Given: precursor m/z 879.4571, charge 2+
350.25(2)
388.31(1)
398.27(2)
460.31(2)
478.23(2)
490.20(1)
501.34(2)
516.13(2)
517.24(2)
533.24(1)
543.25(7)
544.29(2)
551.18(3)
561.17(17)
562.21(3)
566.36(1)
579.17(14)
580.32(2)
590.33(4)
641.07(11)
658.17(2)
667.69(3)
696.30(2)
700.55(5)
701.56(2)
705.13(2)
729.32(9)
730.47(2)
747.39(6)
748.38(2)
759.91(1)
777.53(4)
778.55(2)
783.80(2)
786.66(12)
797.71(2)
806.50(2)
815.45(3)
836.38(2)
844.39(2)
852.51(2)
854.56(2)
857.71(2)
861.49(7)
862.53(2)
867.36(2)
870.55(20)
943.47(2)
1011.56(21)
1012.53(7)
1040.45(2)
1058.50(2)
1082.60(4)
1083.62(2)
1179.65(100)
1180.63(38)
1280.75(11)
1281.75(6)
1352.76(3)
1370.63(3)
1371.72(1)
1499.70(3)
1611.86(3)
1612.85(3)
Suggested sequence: GEYGATPAPVDQALQIK
Probability correct: 0.99
PTMs: none; Chemical formula: C78H124N20O26; Calculated mass: 1756.8996 Da; Precursor error: +0.0 ppm; Intensity explained: 85%; Cleavages seen: 12 of 16; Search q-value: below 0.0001; Observed mass: 1756.900 Da
Fragment annotation: {"1179.65": "y11", "1180.63": "y11 13C", "1011.56": "y9", "870.55": "parent-H2O²⁺", "561.17": "b6-H2O", "579.17": "b6", "786.66": "y15²⁺", "641.07": "y12²⁺", "1280.75": "y12", "729.32": "b8-H2O", "1012.53": "y9 13C", "747.39": "b8", "1281.75": "y12 13C", "700.55": "y6", "1082.60": "y10", "777.53": "y15-H2O²⁺", "590.33": "y11²⁺", "1611.86": "b16", "815.45": "y7", "551.18": "a6", "1612.85": "b16 13C", "1352.76": "b14-H2O", "1370.63": "b14", "943.47": "b10", "730.47": "b8-H2O 13C", "1040.45": "b11-H2O", "350.25": "b3", "580.32": "b6 13C", "478.23": "b5", "460.31": "b5-H2O", "658.17": "b7-H2O", "1058.50": "b11", "748.38": "b8 13C", "844.39": "b9", "1083.62": "y10 13C", "501.34": "y4", "701.56": "y6 13C", "1371.72": "b14 13C"}

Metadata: Species listed for the study: Bathymodiolus thermophilus and Bathymodiolus azoricus. Experimental condition: material: gill tissue. The enzyme used for digestion was trypsin. Low-resolution MS/MS; allow 0.5 m/z on fragment masses.